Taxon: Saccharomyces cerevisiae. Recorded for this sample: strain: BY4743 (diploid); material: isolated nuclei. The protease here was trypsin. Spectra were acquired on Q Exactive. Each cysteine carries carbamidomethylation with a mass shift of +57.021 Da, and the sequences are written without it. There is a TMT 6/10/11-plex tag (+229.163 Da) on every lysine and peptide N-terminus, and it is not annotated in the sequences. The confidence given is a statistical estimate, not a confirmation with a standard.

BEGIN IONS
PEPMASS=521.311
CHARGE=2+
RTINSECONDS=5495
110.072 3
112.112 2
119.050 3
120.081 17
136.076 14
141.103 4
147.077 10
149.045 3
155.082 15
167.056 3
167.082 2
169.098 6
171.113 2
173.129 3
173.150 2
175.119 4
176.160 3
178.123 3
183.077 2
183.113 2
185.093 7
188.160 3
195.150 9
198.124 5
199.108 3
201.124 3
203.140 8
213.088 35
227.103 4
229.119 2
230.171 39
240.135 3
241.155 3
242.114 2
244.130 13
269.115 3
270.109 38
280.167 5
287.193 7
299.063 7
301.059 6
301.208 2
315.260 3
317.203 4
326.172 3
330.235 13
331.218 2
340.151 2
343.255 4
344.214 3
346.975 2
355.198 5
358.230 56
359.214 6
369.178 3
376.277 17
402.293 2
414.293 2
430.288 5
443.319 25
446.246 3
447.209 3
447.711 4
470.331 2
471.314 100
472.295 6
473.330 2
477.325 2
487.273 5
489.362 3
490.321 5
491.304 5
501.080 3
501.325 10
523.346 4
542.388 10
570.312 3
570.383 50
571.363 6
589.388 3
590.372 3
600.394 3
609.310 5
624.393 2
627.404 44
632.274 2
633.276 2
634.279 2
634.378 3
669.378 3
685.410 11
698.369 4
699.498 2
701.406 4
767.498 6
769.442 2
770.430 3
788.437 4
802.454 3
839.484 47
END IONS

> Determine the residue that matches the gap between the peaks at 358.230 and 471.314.
That is a gap of 113.084, so it matches leucine or isoleucine (L/I) (residue mass 113.084).

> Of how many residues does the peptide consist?
The peptide is 9 residues long.

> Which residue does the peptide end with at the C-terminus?
Residue: alanine (A).

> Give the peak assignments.
203.140 -> y2 +LA, 287.193 -> b1 +G, 358.230 -> b2 +A, 471.314 -> b3 +I, 570.383 -> b4 +V, 627.404 -> b5 +G, 839.484 -> b7 +PD, 330.235 -> a2, 443.319 -> a3, 542.388 -> a4, 155.082 -> int. GP, 185.093 -> int. PD-CO, 201.124 -> int. DL-CO, 213.088 -> int. PD, 229.119 -> int. DL, 270.109 -> int. GPD, 326.172 -> int. PDL, 369.178 -> int. VGPD, 230.171 -> tag ion

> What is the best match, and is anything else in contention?
GAIVGPDLA - fairly high, 95%

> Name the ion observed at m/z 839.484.
The ion b7 accounts for m/z 839.484: the first 7 residues (GAIVGPD), charge 1+.